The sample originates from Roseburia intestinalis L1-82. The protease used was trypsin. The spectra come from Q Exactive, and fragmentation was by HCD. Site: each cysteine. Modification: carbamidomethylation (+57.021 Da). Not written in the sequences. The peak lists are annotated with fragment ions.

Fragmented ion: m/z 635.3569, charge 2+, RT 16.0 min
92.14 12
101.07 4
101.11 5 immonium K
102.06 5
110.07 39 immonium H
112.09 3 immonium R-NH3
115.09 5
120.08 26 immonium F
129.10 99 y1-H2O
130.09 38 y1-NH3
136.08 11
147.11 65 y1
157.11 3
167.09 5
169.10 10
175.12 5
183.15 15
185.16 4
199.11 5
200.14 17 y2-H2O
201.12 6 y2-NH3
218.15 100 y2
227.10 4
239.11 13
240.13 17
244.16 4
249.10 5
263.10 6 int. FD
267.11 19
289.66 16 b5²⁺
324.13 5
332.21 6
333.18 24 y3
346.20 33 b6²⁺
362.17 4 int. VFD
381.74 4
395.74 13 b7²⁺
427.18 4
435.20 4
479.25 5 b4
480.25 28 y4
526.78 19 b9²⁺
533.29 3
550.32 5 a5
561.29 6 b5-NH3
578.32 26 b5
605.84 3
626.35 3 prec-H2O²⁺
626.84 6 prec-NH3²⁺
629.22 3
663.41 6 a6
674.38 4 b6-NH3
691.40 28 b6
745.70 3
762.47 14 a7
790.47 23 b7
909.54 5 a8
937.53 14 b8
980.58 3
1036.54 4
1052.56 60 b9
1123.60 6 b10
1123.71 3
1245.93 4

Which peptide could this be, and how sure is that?
RNHAVIVFDAK
Estimated confidence: 99%